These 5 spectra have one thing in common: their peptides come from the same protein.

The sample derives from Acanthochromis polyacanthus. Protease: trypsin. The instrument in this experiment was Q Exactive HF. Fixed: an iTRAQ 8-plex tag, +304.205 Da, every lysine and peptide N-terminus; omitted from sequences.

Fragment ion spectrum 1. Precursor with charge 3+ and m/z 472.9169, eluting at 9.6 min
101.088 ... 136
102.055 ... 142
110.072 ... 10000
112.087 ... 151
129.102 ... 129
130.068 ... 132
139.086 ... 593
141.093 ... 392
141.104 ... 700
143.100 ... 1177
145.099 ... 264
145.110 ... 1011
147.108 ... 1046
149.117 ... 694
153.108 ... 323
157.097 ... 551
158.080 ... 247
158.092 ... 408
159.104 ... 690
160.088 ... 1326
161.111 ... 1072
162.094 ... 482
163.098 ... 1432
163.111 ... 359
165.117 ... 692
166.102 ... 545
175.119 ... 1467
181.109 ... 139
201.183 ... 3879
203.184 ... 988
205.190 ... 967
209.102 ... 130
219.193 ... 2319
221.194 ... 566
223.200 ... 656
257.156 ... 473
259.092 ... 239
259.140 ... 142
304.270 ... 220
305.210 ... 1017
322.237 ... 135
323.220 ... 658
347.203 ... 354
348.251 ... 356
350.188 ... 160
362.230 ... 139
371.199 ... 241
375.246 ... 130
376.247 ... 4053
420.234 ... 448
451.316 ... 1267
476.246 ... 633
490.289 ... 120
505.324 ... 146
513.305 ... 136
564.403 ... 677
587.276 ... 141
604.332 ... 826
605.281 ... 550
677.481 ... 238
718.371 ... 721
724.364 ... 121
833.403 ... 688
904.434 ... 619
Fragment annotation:
175.119 → y1
347.203 → y3
476.246 → y4
605.281 → y5
718.371 → y6
833.403 → y7
904.434 → y8
376.247 → b1
513.305 → b2
257.156 → b2 2+
350.188 → b4 2+
158.092 → y1-NH3
259.140 → y2-NH3
587.276 → y5-H2O
348.251 → a1
181.109 → internal HA-CO
209.102 → internal HA
259.092 → internal EE
102.055 → imm E
110.072 → imm H
112.087 → imm R-NH3
305.210 → cleaved tag
Possible identities:
1. AHADLEEATR: 0.99

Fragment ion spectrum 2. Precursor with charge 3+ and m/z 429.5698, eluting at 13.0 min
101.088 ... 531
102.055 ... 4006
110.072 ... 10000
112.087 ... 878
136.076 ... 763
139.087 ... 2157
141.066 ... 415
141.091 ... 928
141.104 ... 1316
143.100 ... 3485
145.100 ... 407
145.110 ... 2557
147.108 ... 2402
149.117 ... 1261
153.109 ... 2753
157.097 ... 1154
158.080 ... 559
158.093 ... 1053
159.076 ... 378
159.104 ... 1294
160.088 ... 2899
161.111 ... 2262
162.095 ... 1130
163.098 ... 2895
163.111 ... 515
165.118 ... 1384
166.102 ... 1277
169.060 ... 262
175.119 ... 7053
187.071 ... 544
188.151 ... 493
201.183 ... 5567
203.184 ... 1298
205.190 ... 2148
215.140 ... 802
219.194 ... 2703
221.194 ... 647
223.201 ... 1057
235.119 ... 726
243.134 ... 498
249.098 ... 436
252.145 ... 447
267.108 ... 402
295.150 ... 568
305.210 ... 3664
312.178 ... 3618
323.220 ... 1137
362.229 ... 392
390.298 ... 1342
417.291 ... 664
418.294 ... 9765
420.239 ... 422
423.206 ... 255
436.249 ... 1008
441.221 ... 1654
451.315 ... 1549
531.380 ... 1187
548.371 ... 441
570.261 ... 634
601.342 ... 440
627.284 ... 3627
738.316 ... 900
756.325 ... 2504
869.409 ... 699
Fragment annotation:
175.119 → y1
312.178 → y2
441.221 → y3
570.261 → y4
627.284 → y5
756.325 → y6
869.409 → y7
418.294 → b1
531.380 → b2
158.093 → y1-NH3
295.150 → y2-NH3
423.206 → y3-H2O
738.316 → y6-H2O
390.298 → a1
102.055 → imm E
110.072 → imm H
112.087 → imm R-NH3
305.210 → cleaved tag
Possible identities:
1. LLEGEEHR: 0.99

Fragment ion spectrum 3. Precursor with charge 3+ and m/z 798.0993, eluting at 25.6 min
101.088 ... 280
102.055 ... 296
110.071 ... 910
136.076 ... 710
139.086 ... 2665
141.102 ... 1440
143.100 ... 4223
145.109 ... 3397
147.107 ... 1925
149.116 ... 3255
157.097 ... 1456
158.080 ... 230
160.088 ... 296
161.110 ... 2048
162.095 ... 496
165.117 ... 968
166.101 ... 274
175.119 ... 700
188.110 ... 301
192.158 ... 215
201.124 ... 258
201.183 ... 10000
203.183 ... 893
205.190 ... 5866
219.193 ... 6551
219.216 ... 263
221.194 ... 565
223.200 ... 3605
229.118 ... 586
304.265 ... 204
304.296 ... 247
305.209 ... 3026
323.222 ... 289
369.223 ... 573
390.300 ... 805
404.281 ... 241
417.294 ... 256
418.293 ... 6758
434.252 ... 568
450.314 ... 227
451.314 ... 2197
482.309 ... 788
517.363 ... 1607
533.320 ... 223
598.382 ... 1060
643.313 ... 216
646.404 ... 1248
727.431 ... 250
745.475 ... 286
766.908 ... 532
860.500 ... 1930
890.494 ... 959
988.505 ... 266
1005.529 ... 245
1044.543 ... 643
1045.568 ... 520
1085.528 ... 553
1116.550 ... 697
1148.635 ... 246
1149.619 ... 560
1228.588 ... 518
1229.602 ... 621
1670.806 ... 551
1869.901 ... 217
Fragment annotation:
451.314 → y1
598.382 → y2
727.431 → y3
890.494 → y4
1005.529 → y5
766.908 → y10 2+
418.293 → b1
517.363 → b2
646.404 → b3
745.475 → b4
860.500 → b5
988.505 → y5-NH3
1116.550 → y6-NH3
390.300 → a1
102.055 → imm E
136.076 → imm Y
Possible identities:
1. IVEVDSGVRQDYEFK: 0.99

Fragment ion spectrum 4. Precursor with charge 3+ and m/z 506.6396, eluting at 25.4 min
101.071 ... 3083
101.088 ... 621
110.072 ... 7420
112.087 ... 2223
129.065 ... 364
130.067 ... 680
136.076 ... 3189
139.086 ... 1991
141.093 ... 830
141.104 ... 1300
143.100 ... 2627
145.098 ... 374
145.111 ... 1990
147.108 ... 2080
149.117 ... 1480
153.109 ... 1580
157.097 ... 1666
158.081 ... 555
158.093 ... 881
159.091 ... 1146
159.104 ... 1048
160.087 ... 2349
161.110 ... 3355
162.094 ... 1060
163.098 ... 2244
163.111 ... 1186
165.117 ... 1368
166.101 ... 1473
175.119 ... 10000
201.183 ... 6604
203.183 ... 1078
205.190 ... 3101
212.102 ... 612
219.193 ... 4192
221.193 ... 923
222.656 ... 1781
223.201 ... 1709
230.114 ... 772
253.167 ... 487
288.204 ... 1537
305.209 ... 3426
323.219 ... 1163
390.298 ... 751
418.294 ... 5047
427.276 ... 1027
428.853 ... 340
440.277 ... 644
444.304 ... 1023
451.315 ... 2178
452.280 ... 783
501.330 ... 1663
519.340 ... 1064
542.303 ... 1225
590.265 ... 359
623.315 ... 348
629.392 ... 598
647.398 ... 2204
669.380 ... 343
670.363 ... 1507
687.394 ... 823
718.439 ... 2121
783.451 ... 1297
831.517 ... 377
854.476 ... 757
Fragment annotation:
175.119 → y1
444.304 → y3
222.656 → y3 2+
687.394 → y5
418.294 → b1
519.340 → b2
647.398 → b3
718.439 → b4
831.517 → b5
158.093 → y1-NH3
427.276 → y3-NH3
542.303 → y4-NH3
669.380 → y5-H2O
670.363 → y5-NH3
783.451 → y6-NH3
854.476 → y7-NH3
501.330 → b2-H2O
629.392 → b3-H2O
390.298 → a1
101.071 → imm Q
112.087 → imm R-NH3
305.209 → cleaved tag
Possible identities:
1. LTQALQDLRR: 0.99

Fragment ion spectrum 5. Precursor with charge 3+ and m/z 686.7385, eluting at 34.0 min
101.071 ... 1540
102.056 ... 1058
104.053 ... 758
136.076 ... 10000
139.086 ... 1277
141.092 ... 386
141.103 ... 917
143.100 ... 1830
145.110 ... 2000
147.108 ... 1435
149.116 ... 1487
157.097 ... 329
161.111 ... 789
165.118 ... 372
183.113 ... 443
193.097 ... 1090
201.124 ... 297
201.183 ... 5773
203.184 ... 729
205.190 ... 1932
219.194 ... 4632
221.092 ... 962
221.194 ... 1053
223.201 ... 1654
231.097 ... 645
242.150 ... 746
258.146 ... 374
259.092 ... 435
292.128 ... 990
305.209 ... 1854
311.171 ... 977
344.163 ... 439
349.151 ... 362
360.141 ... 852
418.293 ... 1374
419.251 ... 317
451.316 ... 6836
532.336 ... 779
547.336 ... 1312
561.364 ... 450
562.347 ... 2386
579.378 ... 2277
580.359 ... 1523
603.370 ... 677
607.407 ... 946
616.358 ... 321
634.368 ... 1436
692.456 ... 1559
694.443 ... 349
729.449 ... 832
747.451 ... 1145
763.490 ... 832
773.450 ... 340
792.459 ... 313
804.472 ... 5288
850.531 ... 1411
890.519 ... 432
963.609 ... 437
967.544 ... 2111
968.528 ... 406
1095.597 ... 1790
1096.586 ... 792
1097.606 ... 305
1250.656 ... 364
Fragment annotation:
451.316 → y1
579.378 → y2
692.456 → y3
763.490 → y4
850.531 → y5
963.609 → y6
418.293 → b1
547.336 → b2
634.368 → b3
747.451 → b4
804.472 → b5
967.544 → b6
1095.597 → b7
561.364 → y2-H2O
562.347 → y2-NH3
616.358 → b3-H2O
729.449 → b4-H2O
183.113 → internal SL-H2O
193.097 → internal GY-CO
201.124 → internal SL
221.092 → internal GY
242.150 → internal QL
292.128 → internal YQ
349.151 → internal GYQ
101.071 → imm Q
102.056 → imm E
136.076 → imm Y
305.209 → cleaved tag
Possible identities:
1. IESLGYQLSALQK: 0.99

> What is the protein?
Lamin B2 (A0A3Q1FU67).

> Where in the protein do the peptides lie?
AHADLEEATR (109-118), IVEVDSGVRQDYEFK (226-240), LTQALQDLRR (241-250), IESLGYQLSALQK (299-311), LLEGEEHR (379-386).

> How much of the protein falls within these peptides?
Covered residues: 56/577 (10%).